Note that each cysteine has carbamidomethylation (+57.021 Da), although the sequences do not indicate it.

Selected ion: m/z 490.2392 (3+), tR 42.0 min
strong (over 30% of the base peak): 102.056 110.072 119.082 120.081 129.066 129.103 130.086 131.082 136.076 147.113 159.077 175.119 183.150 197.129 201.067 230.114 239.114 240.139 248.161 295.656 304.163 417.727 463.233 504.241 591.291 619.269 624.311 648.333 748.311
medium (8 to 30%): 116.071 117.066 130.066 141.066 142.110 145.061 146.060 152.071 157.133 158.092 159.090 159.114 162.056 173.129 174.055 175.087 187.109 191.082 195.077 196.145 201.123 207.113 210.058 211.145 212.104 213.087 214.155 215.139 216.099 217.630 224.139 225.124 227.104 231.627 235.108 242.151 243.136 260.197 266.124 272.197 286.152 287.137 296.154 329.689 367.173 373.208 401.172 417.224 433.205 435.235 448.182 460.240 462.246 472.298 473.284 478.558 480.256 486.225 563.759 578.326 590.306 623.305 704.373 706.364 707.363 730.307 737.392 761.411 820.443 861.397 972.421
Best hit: QLTHQLEDAEER - 99%
PTMs: none
Chemical formula: C60H97N19O24
Matched intensity: 34%
Bonds covered: 10 of 11
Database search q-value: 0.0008
Organism: Caenorhabditis elegans
Measured neutral mass: 1467.696 Da
Residues the ladder does not order: Q1-L2
Assigned peaks: imm. E = 102.056, imm. H = 110.072, y1-NH3 = 158.092, y1 = 175.119, a2 = 214.155, b2-H2O = 224.139, b2-NH3 = 225.124, b4-H2O^2 = 231.627, b2 = 242.151, y2-H2O = 286.152, y2-NH3 = 287.137, b5-H2O^2 = 295.656, y2 = 304.163, int THQ = 367.173, y3 = 433.205, b4-H2O = 462.246, b4-NH3 = 463.233, b4 = 480.256, y4-H2O = 486.225, y4 = 504.241, y9^2 = 563.759, b5-H2O = 590.306, b5-NH3 = 591.291, y5 = 619.269, b6-NH3 = 704.373, y6-H2O = 730.307, y6 = 748.311, y7 = 861.397, y8-NH3 = 972.421

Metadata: Organisms in this study: Caenorhabditis elegans and Homo sapiens. The study examines how metazoan cells clear proteins made by stop codon readthrough into the 3′UTR, involving the BAG6 chaperone complex and the ribosome collision sensor GCN1. Proteomics covers affinity pull-downs (GFP-Trap interactome and mRNA pull-down of a YFP reporter) from C. elegans and samples from human HEK293 cells. Protease: trypsin. MS/MS on Q Exactive HF, fragmentation by HCD.